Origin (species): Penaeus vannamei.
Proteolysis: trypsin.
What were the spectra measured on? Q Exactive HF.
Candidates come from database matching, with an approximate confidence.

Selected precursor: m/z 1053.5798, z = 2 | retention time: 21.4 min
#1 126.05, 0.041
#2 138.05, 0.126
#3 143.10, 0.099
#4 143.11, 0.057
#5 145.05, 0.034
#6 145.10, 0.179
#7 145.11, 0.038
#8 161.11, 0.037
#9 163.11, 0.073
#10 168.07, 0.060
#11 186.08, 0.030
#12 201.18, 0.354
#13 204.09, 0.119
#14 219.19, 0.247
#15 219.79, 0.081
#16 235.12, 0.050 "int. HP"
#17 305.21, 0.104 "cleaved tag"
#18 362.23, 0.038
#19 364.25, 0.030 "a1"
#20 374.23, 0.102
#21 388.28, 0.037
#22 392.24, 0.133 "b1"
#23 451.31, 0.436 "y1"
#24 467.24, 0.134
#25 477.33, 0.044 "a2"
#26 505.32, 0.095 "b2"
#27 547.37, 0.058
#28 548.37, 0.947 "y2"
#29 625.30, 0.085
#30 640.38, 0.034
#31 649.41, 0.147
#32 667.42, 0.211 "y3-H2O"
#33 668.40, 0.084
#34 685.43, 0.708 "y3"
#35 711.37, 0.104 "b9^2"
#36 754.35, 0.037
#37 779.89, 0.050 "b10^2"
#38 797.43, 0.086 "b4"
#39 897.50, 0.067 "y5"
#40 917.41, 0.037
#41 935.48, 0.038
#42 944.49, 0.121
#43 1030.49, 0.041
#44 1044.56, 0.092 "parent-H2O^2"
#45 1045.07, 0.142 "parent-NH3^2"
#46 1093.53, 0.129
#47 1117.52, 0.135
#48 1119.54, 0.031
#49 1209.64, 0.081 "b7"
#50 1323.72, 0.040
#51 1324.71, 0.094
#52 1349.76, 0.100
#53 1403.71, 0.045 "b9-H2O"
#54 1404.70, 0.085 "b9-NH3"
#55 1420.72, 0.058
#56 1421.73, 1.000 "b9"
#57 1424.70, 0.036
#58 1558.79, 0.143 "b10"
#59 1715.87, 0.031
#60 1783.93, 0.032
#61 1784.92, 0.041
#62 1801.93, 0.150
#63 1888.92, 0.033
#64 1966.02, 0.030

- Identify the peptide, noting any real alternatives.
  1. (+304.21)-SLYEQQRPN(+0.98)HPK(+304.21) 0.99

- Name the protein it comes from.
  Crustacyanin subunit C (C7M84_019471, A0A423SEQ1), residues 51 to 62; it is shared, with other genes numbering 4.

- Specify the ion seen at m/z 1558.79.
  Identity of m/z 1558.79: b10 - the first 10 residues (SLYEQQRPNH), charge 1+.

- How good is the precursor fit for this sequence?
  The theoretical m/z is 1053.5812, which gives an error of -1.4 ppm.

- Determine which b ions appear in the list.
  b1, b2, b4, b7, b9 and b10.